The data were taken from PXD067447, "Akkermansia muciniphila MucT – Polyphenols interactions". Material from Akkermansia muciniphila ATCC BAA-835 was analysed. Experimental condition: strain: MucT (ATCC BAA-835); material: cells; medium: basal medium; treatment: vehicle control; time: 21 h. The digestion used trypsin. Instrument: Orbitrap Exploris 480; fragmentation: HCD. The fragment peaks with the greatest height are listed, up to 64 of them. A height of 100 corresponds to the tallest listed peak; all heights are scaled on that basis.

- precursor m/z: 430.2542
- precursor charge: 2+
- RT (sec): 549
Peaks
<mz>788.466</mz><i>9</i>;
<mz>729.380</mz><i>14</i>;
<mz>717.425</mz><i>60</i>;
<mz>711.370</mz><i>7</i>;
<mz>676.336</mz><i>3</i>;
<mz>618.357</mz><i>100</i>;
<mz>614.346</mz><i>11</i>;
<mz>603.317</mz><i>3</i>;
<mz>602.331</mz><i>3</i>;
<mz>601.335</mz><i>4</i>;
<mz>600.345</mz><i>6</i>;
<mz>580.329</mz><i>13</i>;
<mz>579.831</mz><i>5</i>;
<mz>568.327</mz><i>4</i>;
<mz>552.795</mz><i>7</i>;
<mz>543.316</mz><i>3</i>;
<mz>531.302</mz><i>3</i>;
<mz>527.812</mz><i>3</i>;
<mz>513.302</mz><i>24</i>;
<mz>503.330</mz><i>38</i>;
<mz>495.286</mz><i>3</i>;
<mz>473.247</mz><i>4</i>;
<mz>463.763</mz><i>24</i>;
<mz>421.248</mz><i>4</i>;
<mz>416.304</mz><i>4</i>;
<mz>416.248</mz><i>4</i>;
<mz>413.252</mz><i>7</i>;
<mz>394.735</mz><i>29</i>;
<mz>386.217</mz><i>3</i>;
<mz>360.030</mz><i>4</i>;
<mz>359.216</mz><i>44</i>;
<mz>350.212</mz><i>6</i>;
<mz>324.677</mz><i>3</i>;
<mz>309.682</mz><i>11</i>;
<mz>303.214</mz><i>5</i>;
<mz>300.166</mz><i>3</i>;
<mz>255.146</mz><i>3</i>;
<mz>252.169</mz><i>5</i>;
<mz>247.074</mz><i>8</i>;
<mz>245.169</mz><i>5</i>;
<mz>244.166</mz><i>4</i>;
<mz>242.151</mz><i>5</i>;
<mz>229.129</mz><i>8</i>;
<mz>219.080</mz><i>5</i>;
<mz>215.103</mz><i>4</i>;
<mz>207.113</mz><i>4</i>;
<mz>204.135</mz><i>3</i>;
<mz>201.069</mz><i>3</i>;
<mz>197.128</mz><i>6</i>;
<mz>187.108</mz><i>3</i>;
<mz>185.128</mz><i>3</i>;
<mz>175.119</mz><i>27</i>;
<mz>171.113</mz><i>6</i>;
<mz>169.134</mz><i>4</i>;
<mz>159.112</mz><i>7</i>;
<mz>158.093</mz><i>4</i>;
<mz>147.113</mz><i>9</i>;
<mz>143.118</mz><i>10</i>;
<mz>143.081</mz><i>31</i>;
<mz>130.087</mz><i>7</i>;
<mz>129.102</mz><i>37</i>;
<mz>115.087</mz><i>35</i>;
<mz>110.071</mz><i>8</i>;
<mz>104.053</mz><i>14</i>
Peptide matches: {"AAVDSLKR": 0.99}
PTMs: none; Elemental formula: C36H66N12O12; Mass error: +1.8 ppm; Matched intensity: 60%; Bonds covered: 6 of 7; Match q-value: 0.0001; Species: Akkermansia muciniphila; Observed mass: 858.494 Da; Order not fixed by the main ion series: S5-L6
Peaks accounted for:
ion	m/z
y5	618.357
y6	717.425
y6^2	359.216
y4	503.330
a2	115.087
b2	143.081
y7^2	394.735
y1	175.119
y5^2	309.682
internal-AV-CO	143.118
y7	788.466
y6-H2O^2	350.212
internal-AV	171.113
y5-H2O	600.345
y4^2	252.169
y2	303.214
b3	242.151
prec-H2O^2	421.248
internal-VD	215.103
y5-NH3	601.335
y1-NH3	158.093
internal-VD-CO	187.108
Likely interfering peptide: MDTPPTAK, charge 2, m/z 430.71; its peaks: y1 147.113, b2 247.074, y4 416.248, y5 513.302, y6 614.346, y7 729.380